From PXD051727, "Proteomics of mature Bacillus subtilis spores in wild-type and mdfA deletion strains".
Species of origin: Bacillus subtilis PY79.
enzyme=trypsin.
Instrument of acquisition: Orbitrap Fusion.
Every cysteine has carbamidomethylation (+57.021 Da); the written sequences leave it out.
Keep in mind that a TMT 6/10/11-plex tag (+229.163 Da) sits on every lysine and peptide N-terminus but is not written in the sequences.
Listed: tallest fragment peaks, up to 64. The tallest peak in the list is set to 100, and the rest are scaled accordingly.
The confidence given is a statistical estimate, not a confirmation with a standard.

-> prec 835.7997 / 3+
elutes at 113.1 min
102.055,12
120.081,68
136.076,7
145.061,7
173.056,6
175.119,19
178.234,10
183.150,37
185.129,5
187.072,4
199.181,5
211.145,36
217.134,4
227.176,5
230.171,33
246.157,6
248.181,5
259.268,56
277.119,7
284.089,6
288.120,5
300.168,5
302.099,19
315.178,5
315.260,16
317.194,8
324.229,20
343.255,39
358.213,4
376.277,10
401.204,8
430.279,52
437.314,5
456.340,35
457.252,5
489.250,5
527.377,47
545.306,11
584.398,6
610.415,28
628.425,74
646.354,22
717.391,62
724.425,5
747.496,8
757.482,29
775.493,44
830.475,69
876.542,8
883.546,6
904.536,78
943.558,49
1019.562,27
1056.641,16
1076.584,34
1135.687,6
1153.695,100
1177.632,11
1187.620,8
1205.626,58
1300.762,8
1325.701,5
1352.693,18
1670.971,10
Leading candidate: IIATFEDGEFPLLLATDIAAR
Probability correct: 0.99
Runners-up: none in contention
Taxon: Bacillus subtilis; Observed mass: 2504.377 Da; Residues the ladder does not order: none
Peak annotations: 175.119 y1, 246.157 y2, 317.194 y3, 430.279 y4, 545.306 y5, 646.354 y6, 717.391 y7, 830.475 y8, 943.558 y9, 1056.641 y10, 1153.695 y11, 1300.762 y12, 343.255 b1, 456.340 b2, 527.377 b3, 628.425 b4, 775.493 b5, 904.536 b6, 1019.562 b7, 1076.584 b8, 1205.626 b9, 1352.693 b10, 300.168 y3-17, 1135.687 y11-18, 610.415 b4-18, 757.482 b5-18, 1187.620 b9-18, 315.260 a1, 747.496 a5, 876.542 a6, 1177.632 a9, 145.061 internal-DG-28, 173.056 internal-DG, 183.150 internal-PL-28, 185.129 internal-IA, 187.072 internal-GE, 199.181 internal-LL-28, 211.145 internal-PL, 227.176 internal-LL, 277.119 internal-FE, 284.089 internal-EDG-18, 288.120 internal-ATD, 302.099 internal-EDG, 324.229 internal-PLL, 358.213 internal-FPL, 401.204 internal-LATD, 437.314 internal-PLLL, 102.055 immonium E, 120.081 immonium F, 230.171 whole tag